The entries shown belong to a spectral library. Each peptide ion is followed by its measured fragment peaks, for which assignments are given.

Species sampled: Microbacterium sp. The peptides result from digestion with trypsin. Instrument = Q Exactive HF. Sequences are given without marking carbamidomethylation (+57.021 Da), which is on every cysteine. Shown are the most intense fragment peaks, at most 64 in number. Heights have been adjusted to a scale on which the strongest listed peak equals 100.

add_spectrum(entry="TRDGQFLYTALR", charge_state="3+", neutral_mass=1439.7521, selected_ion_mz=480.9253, msms={110.072: 9, 112.087: (5, "Imm-R-NH3"), 115.087: 4, 119.050: 3, 120.081: (100, "Imm-F"), 129.103: 3, 136.076: (59, "Imm-Y"), 143.118: 3, 145.097: (3, "internal-TA-CO"), 157.134: 3, 158.093: (5, "y1-NH3+"), 173.093: (4, "internal-TA"), 173.129: 16, 175.119: (46, "y1+"), 201.124: 3, 233.165: 4, 237.125: 3, 241.131: (3, "b2-NH3+"), 247.109: 2, 271.177: (9, "y2-NH3+"), 288.202: (5, "y2+"), 318.145: 2, 342.215: (4, "y3-NH3+"), 359.239: (16, "y3+"), 402.577: 2, 447.231: 10, 457.215: (2, "internal-RDGQ"), 460.288: (45, "y4+"), 530.273: 4, 558.266: (34, "b5+"), 605.341: (9, "y5-H2O+"), 623.352: (72, "y5+"), 677.336: (34, "a6+"), 705.332: (49, "b6+"), 736.436: (10, "y6+"), 790.424: (10, "a7+"), 818.414: (11, "b7+")})
Confidence: 0.99

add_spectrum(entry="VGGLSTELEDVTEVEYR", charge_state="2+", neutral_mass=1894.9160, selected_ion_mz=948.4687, msms={136.076: (20, "Imm-Y"), 143.118: 17, 157.097: (20, "b2+"), 169.098: 7, 171.076: 7, 171.113: 6, 175.119: (52, "y1+"), 177.102: 21, 186.087: 20, 205.098: 34, 214.119: (98, "b3+"), 222.123: 21, 228.134: (9, "internal-GGL"), 257.161: 7, 264.133: 9, 277.117: 6, 283.142: 25, 297.154: 9, 299.207: (58, "a4+"), 302.528: 10, 303.179: 8, 311.138: 18, 315.167: (8, "internal-GGLS"), 327.203: (16, "b4+"), 333.155: 72, 338.183: (40, "y2+"), 348.155: 8, 349.151: 10, 351.202: 6, 368.227: 7, 451.198: 7, 467.224: (28, "y3+"), 496.213: 7, 503.292: 28, 566.296: (24, "y4+"), 581.304: 7, 598.273: 9, 632.330: 6, 695.337: (19, "y5+"), 703.369: 7, 760.393: 77, 796.380: (34, "y6+"), 891.442: 77, 895.449: (26, "y7+"), 896.458: 33, 1010.479: (45, "y8+"), 1054.497: 91, 1125.534: 100, 1139.518: (45, "y9+"), 1140.522: 76, 1236.575: 7, 1252.611: (46, "y10+"), 1253.612: 97, 1254.581: 89, 1381.632: (20, "y11+"), 1382.664: 64, 1401.642: 89, 1482.705: (11, "y12+"), 1483.699: 66, 1534.703: 21, 1552.730: (8, "y13-NH3+"), 1564.707: 43, 1569.734: (27, "y13+"), 1570.733: 94})
Confidence: 0.99